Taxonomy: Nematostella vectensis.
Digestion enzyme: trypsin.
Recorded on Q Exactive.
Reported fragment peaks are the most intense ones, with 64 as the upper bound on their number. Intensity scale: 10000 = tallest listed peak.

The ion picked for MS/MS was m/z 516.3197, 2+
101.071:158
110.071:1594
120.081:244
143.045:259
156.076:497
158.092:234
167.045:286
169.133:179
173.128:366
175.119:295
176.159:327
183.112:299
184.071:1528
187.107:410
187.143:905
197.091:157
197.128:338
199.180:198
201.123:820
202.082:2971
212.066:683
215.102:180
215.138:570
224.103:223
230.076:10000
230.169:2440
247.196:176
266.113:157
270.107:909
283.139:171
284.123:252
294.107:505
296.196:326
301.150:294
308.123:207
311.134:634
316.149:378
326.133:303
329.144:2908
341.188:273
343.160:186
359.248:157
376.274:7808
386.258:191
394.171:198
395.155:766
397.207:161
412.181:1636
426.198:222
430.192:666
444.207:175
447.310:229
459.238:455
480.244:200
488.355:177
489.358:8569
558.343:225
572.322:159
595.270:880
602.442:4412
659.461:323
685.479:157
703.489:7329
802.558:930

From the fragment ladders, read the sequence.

The neutral mass calculated from the precursor m/z 516.3197 and charge 2+ is 1030.625 Da.

Here is the y series, read from the C-terminus and starting from water plus a proton (19.018):
y1 376.274: +357.256 = K(+229.16)
y2 489.358: +113.084 = L/I
y3 602.442: +113.084 = L/I
y4 703.489: +101.047 = T
y5 802.558: +99.069 = V
From: last y ion; to: whole peptide (MH+); difference: 229.07 = a gap that fits D + N (order open)

The b ladder begins at 1.007 (a proton) and is read from the N-terminus:
b2 230.076: +229.069 = a gap that fits D + N (order open)
b3 329.144: +99.068 = V
b4 430.192: +101.048 = T
Step from the final b ion to the whole peptide (MH+ - H2O): 583.43 = unidentified residues

Sequence with mass gaps: <gap 229.069>VTLLK(tmt). I and L are not distinguished.

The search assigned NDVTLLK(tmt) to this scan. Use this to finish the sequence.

- ND: calculated 229.070, observed 229.069
Total: 1030.623 Da calculated, 1030.625 Da from the precursor.

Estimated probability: 0.98
Fragment matches:
b2 230.076
y2 489.358
y1 376.274
y4 703.489
y3 602.442
a2 202.082
b3 329.144
whole tag 230.169
b4-H2O 412.181
y5 802.558
int(TL-CO) 187.143
int(VT) 201.123
b2-H2O 212.066
b4 430.192
b3-H2O 311.134
int(TL) 215.138
int(DV-CO) 187.107
int(DVT) 316.149
int(VT-CO) 173.128
int(TL-H2O) 197.128
int(VT-H2O) 183.112
a3 301.150
int(DV) 215.102
y1-NH3 359.248
y4-H2O 685.479